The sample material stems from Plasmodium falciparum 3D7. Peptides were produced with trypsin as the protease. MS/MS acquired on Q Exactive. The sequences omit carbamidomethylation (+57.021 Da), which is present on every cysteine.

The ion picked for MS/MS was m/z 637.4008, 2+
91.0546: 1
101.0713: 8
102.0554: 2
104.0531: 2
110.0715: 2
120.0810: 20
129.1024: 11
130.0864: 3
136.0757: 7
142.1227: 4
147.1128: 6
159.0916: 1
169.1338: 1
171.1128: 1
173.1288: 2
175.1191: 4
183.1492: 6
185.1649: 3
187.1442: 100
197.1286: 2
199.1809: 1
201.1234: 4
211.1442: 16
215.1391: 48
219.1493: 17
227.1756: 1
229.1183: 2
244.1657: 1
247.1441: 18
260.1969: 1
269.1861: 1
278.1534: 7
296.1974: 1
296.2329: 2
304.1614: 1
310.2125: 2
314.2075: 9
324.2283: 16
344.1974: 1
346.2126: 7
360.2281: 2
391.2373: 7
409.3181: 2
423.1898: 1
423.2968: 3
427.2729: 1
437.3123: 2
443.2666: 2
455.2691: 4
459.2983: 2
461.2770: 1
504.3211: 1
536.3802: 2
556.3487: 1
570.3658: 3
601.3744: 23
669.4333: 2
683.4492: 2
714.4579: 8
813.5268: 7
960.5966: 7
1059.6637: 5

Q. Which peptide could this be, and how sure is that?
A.
1. TIVFVLPLIMK | 99%

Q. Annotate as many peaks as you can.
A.
m/z 147.1128: y1
m/z 278.1534: y2
m/z 391.2373: y3
m/z 504.3211: y4
m/z 601.3744: y5
m/z 714.4579: y6
m/z 813.5268: y7
m/z 960.5966: y8
m/z 1059.6637: y9
m/z 215.1391: b2
m/z 314.2075: b3
m/z 461.2770: b4
m/z 129.1024: y1-H2O
m/z 130.0864: y1-NH3
m/z 197.1286: b2-H2O
m/z 296.1974: b3-H2O
m/z 443.2666: b4-H2O
m/z 187.1442: a2
m/z 183.1492: int LP-CO
m/z 199.1809: int LI-CO
m/z 211.1442: int LP
m/z 219.1493: int VF-CO
m/z 227.1756: int LI
m/z 247.1441: int VF
m/z 310.2125: int VLP
m/z 324.2283: int LPL
m/z 346.2126: int VFV
m/z 360.2281: int IVF
m/z 423.2968: int VLPL
m/z 437.3123: int LPLI
m/z 455.2691: int PLIM
m/z 459.2983: int IVFV
m/z 104.0531: Imm-M
m/z 120.0810: Imm-F

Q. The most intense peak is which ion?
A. It is a2 at m/z 187.1442: the first 2 residues (TI), charge 1+, minus CO.

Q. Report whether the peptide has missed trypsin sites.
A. None.

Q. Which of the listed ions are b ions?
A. b2, b3 and b4.